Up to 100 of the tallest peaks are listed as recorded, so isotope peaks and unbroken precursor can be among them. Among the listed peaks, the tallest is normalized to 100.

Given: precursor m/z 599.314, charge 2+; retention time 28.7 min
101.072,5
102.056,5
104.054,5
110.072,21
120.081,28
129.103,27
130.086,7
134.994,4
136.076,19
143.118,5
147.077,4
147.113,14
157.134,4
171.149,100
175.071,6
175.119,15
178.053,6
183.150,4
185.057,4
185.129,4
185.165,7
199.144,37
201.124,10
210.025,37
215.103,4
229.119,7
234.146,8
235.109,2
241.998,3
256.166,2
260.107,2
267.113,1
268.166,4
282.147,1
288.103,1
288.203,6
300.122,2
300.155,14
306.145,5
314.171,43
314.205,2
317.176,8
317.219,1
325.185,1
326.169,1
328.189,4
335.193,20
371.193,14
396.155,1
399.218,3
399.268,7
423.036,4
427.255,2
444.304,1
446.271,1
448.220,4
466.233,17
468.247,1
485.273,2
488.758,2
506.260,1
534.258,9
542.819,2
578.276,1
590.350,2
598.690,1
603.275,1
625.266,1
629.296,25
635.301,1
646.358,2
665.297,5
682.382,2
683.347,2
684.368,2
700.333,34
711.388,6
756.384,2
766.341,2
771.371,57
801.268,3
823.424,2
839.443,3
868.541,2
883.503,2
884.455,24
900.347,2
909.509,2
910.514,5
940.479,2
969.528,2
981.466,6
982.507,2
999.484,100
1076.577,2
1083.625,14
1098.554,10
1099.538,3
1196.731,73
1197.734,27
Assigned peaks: 102.056 (Imm-E) | 104.054 (Imm-M) | 129.103 (y1-H2O) | 130.086 (y1-NH3) | 136.076 (Imm-Y) | 147.113 (y1) | 171.149 (a2) | 199.144 (b2) | 234.146 (y2) | 256.166 (b3) | 282.147 (internal GEI-H2O) | 300.155 (internal GEI) | 335.193 (y3) | 700.333 (y6) | 981.466 (y9-H2O) | 999.484 (y9) | 1098.554 (y10)
First choice: VVGEIMAYTSK (prob. 98%)
Monoisotopic mass: 1196.6111 Da | Measured neutral mass: 1196.613 Da

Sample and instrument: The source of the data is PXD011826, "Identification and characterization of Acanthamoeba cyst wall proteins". The sample material stems from Acanthamoeba castellanii str. Neff. Proteomic identification of cyst wall proteins of Acanthamoeba castellanii from purified mature cyst walls. Biological replicates were digested in solution or in gel with trypsin or chymotrypsin and analysed by LC-MS/MS to identify lectin families. Sample details: strain: Neff; material: purified mature cyst walls. Peptides were generated by digestion with trypsin.